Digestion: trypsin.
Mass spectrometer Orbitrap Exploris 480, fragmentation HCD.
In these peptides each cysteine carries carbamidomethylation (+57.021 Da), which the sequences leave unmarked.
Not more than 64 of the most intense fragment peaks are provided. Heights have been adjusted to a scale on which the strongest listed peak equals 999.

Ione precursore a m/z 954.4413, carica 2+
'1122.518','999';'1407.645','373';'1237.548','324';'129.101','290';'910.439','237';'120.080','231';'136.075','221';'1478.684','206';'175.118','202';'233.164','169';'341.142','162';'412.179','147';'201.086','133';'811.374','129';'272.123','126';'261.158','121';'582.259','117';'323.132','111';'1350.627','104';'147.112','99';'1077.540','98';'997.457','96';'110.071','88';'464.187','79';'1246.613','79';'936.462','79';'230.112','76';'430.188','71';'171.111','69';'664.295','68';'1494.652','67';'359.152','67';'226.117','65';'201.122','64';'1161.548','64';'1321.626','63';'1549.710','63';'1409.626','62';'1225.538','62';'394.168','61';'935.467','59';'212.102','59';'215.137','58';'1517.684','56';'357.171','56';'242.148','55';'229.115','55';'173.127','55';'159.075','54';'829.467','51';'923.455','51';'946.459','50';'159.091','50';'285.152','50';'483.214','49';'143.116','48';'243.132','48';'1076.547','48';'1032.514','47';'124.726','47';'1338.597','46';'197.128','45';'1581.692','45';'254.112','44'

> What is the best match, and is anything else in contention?
EAASAAGLDPDVFTVCER
Confidence: confident
Lower-ranked matches: none close

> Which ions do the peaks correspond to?
F immonium (120.08); int. GL-CO (143.12); int. AS (159.08); int. GL (171.11); int. TV-CO (173.13); y1 (175.12); b2 (201.09); int. TV (201.12); int. AAS-H2O (212.10); int. LD (229.12); int. AAS (230.11); int. AGL (242.15); b3-H2O (254.11); b3 (272.12); b4-H2O (341.14); int. AGLD (357.17); b4 (359.15); b5-H2O (412.18); b5 (430.19); y3 (464.19); b6-H2O (483.21); y5 (664.30); y6 (811.37); y7 (910.44); y9 (1122.52); y10 (1237.55); y11 (1350.63); y12 (1407.65); y13 (1478.68); y14 (1549.71)

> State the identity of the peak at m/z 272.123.
That's b3 at m/z 272.123, in other words the first 3 residues (EAA), charge 1+.